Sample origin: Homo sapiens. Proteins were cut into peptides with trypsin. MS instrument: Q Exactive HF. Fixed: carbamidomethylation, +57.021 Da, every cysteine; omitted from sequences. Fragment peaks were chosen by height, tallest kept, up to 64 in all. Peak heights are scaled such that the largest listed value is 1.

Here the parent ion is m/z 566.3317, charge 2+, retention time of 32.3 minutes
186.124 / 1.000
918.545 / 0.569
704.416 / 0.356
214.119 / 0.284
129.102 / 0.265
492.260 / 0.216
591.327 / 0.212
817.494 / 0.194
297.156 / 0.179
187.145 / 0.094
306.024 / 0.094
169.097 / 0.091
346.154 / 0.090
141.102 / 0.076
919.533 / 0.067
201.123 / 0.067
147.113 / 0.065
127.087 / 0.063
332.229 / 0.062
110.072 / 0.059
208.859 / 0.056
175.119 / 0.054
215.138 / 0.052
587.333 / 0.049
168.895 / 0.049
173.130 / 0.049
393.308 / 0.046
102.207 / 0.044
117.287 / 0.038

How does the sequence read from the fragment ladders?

A precursor at m/z 566.3317 with charge 2+ means a neutral mass of 1130.649 Da.

y ions: C-terminus first, starting mass water plus a proton (19.018):
y1 147.113: +128.095 = K
y3 332.229: +185.116 = a gap that fits G + K (order open)
y4 492.260: +160.031 = C(+57.02)
y5 591.327: +99.067 = V
y6 704.416: +113.089 = L/I
y7 817.494: +113.078 = L/I
y8 918.545: +101.051 = T
MH+ - last y ion: 213.11 = a gap that fits G + R, or N + V (order open)

Sequence with mass gaps: {213.11}TLLVC{185.116}K. Read L as L or I.

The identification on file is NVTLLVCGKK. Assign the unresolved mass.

Gap 213.11 -> NV (213.111)
Gap 185.116 -> GK (185.116)
The peptide's calculated mass is 1130.648 Da.

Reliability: 0.99
Assignments: {"y1": 147.113, "y3": 332.229, "y4": 492.260, "y5": 591.327, "y6": 704.416, "y7": 817.494, "y8": 918.545, "b2": 214.119, "y1-H2O": 129.102, "b3-H2O": 297.156, "a2": 186.124, "int. VT-CO": 173.130, "int. TL-CO": 187.145, "int. VT": 201.123, "int. TL": 215.138, "int. CGK": 346.154}